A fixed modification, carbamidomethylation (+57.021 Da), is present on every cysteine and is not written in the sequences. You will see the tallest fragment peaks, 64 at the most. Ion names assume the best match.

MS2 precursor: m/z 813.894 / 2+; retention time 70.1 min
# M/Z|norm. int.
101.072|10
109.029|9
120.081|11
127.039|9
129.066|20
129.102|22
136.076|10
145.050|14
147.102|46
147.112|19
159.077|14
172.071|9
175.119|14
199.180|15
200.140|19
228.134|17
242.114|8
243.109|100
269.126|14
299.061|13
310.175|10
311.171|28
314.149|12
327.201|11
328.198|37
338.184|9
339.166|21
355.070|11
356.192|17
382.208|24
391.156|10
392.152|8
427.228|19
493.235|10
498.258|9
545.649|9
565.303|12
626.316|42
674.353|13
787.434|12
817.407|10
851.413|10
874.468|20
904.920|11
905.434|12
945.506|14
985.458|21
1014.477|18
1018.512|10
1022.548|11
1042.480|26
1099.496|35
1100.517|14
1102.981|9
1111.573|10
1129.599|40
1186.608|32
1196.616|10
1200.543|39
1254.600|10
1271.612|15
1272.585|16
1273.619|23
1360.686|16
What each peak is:
  101.072 a2
  120.081 Imm-F
  129.066 b2
  129.102 y1-H2O
  136.076 Imm-Y
  147.112 y1
  243.109 b3
  310.175 y2
  328.198 a4
  338.184 b4-H2O
  339.166 b4-NH3
  356.192 b4
  427.228 b5
  493.235 y9++
  498.258 y4
  626.316 y6
  985.458 y9
  1042.480 y10
  1099.496 y11
  1200.543 y12
  1271.612 y13
First choice: AGNLATGGPFDGASTYK
Probability: 99%
PTMs: none
Formula: C71H107N19O25
Monoisotopic mass: 1625.7686 Da
Bond coverage: 11 of 16
Protein match: Uncharacterized protein (CHLRE_06g278194v5, A8J907)
Organism: Chlamydomonas reinhardtii
Residues the ladder does not order: A1-G2, P9-D11, G12-A13, S14-T15

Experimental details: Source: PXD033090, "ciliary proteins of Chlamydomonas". Sample origin: Chlamydomonas reinhardtii. Experimental condition: strain: 21gr (CC-1690, mt+); genotype: wild type; material: cilia. Protease for the digest: trypsin. Instrument = Q Exactive HF; fragmentation = HCD.